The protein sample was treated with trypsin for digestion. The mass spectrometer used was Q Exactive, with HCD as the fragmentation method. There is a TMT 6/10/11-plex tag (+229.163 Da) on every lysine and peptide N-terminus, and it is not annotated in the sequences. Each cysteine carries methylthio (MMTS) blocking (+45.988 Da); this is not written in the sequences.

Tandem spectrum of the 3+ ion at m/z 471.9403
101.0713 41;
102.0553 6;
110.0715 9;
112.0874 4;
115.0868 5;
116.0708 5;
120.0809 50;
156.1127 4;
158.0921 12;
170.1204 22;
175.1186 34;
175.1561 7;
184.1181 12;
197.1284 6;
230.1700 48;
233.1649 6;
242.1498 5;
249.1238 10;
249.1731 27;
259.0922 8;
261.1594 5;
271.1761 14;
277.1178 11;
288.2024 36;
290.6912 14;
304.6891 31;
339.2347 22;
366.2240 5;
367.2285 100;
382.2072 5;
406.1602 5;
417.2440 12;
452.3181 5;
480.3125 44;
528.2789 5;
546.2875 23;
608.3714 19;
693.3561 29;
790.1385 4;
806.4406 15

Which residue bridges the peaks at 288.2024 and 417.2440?
The distance between the peaks is 129.0416, which fits the residue mass of glutamate (E), 129.0426.

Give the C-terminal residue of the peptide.
Arginine, symbol R.

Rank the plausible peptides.
HLQLFEELR
Match probability: 99%
Also possible: none

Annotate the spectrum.
101.0713 = imm Q, 102.0553 = imm E, 110.0715 = imm H, 112.0874 = imm R-NH3, 120.0809 = imm F, 158.0921 = y1-NH3, 175.1186 = y1, 184.1181 = b1^2+, 230.1700 = whole tag, 233.1649 = internal-LF-CO, 242.1498 = internal-LQ, 249.1238 = internal-FE-CO, 259.0922 = internal-EE, 261.1594 = internal-LF, 271.1761 = y2-NH3, 277.1178 = internal-FE, 288.2024 = y2, 304.6891 = b3^2+, 339.2347 = a1, 367.2285 = b1, 406.1602 = internal-FEE, 417.2440 = y3, 452.3181 = a2, 480.3125 = b2, 528.2789 = y4-H2O, 546.2875 = y4, 608.3714 = b3, 693.3561 = y5, 806.4406 = y6

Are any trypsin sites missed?
Zero.

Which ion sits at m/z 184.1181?
Ion: b1^2+. m/z: 184.1181. Corresponds to the first residue (H), charge 2+.

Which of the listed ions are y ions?
y1, y2, y3, y4, y5 and y6.